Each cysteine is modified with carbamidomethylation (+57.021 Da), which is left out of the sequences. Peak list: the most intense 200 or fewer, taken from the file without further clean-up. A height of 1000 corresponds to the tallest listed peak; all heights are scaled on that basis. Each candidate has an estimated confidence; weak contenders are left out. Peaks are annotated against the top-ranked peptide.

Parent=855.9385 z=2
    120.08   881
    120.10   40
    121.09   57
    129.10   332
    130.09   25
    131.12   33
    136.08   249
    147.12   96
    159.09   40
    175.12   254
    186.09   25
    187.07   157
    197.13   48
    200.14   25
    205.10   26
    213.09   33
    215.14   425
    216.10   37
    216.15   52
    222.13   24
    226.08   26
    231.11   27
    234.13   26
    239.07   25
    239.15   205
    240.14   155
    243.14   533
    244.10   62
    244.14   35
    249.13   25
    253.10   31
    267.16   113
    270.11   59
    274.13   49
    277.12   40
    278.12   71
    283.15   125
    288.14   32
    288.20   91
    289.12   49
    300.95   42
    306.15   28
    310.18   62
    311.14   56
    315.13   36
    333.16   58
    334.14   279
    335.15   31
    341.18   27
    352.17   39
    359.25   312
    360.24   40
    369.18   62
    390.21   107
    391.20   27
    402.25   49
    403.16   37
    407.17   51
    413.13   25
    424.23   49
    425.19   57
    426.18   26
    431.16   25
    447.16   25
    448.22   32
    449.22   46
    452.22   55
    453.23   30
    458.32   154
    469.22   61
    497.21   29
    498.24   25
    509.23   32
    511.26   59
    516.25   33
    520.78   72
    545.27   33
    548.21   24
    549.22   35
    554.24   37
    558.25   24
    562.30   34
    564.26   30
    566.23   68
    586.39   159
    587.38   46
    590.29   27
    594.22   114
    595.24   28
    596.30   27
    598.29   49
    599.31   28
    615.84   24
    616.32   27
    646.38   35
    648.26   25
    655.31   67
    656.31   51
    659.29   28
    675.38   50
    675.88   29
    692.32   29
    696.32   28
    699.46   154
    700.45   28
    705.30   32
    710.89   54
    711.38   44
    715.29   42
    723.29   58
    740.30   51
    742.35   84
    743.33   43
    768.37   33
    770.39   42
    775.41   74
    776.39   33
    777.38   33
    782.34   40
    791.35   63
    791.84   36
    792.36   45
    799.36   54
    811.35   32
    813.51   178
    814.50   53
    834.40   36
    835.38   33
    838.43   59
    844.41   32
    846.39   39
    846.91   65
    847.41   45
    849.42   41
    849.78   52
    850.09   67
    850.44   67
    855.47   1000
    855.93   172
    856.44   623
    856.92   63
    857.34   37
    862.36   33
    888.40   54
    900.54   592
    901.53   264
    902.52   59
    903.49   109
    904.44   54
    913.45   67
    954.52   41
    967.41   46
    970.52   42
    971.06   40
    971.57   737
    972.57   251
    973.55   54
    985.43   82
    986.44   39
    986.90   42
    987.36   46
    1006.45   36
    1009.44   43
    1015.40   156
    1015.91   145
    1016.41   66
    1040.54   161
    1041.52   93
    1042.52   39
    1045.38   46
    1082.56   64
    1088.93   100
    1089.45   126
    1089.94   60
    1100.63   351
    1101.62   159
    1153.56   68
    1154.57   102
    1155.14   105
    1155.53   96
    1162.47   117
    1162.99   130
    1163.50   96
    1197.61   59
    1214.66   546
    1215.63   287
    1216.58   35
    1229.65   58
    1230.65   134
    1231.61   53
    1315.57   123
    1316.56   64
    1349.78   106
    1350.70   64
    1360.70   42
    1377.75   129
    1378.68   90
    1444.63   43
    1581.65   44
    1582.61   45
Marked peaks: 175.12 (y1), 288.20 (y2), 359.25 (y3), 458.32 (y4), 699.46 (y6), 813.51 (y7), 900.54 (y8), 971.57 (y9), 1100.63 (y10), 1214.66 (y11), 187.07 (b2), 334.14 (b3), 497.21 (b4), 740.30 (b6), 811.35 (b7), 1360.70 (y12-NH3), 594.22 (b5-NH3), 306.15 (a3), 216.10 (internal-NE-CO), 244.10 (internal-NE), 249.13 (internal-EF-CO), 277.12 (internal-EF), 278.12 (internal-YN), 283.15 (internal-FY-CO), 311.14 (internal-FY), 315.13 (internal-NEA), 425.19 (internal-FYN), 120.08 (F immonium), 136.08 (Y immonium), 121.09 (F immonium+i), 335.15 (b3+i), 901.53 (y8+i)
Leading candidate: GEFYNEASNLQVAIR
Confidence: 0.99
Calculated mass: 1709.8373 Da; Matched intensity: 33%; Bonds covered: 12 of 14; Order not shown by the fragments: G1-E2, L10-Q11
Probable second peptide in the scan: LEFFGFEDHETGGDEGGSGSSNYK/3 at m/z 856.04, with 243.14 (b2), 310.18 (y2), 511.26 (y4), 598.29 (y5), 655.31 (y6), 742.35 (y7), 985.43 (y10), 1581.65 (y16)

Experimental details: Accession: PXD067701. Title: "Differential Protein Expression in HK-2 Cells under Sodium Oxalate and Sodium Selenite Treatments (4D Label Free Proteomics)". The sample analysed here came from Homo sapiens. The sample: strain: HK-2; material: cells. Protein digestion was performed with trypsin. Spectra from Q Exactive, fragmentation method HCD.